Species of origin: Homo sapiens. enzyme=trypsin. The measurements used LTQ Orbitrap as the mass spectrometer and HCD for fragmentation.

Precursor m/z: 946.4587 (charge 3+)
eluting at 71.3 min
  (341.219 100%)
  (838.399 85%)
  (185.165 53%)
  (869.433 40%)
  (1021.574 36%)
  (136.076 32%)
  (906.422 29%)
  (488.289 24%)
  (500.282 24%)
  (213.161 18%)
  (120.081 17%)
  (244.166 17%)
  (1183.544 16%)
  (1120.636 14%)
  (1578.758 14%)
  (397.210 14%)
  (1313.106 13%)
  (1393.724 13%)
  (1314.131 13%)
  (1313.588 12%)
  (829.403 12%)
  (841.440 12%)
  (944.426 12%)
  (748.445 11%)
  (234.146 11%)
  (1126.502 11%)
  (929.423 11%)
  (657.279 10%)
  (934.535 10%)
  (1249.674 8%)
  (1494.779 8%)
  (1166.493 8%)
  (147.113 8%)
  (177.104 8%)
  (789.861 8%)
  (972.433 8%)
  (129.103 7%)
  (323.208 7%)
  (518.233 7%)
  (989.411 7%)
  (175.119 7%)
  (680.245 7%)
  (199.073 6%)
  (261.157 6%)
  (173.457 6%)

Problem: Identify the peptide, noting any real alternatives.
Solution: IVPREC[Carbamidomethyl]NPC[Carbamidomethyl]GC[Carbamidomethyl]TGSEVSSVFIFPPK
Assignment confidence: confident

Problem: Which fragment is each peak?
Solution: 147.113 y1; 244.166 y2; 341.219 y3; 488.289 y4; 748.445 y6; 934.535 y8; 1021.574 y9; 1120.636 y10; 1249.674 y11; 1393.724 y13; 1494.779 y14; 1313.106 y23++; 213.161 b2; 869.433 b7; 1126.502 b9; 1183.544 b10; 129.103 y1-H2O; 323.208 y3-H2O; 1166.493 b10-NH3; 185.165 a2; 841.440 a7; 657.279 internal PREC[Carbamidomethyl]N; 120.081 imm F

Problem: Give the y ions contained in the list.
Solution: y1, y2, y3, y4, y6, y8, y9, y10, y11, y13, y14 and y23.

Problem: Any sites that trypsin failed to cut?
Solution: 1 left uncut: after R4.